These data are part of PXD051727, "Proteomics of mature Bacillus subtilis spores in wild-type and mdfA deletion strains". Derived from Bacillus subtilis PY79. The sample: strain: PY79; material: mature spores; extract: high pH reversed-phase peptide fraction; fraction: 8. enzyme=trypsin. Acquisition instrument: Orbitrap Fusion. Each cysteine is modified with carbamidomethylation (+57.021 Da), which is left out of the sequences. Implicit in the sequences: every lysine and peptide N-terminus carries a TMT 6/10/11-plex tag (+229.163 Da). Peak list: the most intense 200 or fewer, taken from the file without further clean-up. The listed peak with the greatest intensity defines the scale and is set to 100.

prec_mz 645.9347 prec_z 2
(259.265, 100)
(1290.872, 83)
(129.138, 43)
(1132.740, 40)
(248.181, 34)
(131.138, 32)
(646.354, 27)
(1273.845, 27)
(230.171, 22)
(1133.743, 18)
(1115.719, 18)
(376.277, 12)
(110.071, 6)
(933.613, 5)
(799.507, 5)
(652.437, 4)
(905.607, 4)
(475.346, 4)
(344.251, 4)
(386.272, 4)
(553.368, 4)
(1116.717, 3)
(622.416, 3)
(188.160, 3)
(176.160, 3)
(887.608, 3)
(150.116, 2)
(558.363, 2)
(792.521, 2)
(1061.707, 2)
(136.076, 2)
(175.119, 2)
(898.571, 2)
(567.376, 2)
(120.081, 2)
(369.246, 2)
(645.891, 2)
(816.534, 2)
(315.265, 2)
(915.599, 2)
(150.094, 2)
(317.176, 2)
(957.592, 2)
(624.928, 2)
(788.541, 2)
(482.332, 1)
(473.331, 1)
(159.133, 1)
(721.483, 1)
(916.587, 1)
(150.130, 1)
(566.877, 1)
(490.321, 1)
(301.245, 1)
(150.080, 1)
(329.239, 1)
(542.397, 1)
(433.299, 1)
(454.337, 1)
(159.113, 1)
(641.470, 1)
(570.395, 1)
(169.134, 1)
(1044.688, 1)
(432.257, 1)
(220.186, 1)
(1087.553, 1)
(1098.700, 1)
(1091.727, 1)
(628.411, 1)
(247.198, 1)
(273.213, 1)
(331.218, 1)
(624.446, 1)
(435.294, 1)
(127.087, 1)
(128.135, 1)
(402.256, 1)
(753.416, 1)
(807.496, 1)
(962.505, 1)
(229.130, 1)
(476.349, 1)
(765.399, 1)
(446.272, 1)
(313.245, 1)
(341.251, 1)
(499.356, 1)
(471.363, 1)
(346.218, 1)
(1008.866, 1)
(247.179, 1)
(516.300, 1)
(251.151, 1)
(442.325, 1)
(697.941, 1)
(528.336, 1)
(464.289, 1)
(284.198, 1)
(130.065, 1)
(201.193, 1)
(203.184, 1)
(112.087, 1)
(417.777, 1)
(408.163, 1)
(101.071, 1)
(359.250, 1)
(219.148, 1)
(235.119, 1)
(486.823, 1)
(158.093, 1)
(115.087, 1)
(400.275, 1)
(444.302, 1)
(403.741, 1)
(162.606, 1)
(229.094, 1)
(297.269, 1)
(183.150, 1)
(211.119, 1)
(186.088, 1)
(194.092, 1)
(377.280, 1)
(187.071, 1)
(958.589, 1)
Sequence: RLAVFVK
Confidence: strong
Molecular formula: C56[13C]8H109N13[15N]2O12
Calculated monoisotopic mass: 1289.8589 Da
Mass error: -3.2 ppm
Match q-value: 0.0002
Measured neutral mass: 1289.855 Da
Annotated peaks: y1 = 376.277, y2 = 475.346, y3 = 622.416, y4 = 721.483, y5 = 792.521, y6 = 905.607, b1 = 386.272, b2 = 499.356, b3 = 570.395, b5 = 816.534, b6 = 915.599, y1-NH3 = 359.250, b2-NH3 = 482.332, b3-NH3 = 553.368, b4-NH3 = 652.437, b5-NH3 = 799.507, b6-NH3 = 898.571, a2 = 471.363, a3 = 542.397, a5 = 788.541, a6 = 887.608, precursor = 1290.872, imm. R-NH3 = 112.087, imm. F = 120.081, whole tag = 230.171, reporter ion = 128.135, reporter ion = 129.138, reporter ion = 131.138, y1 iso1 = 377.280, y2 iso1 = 476.349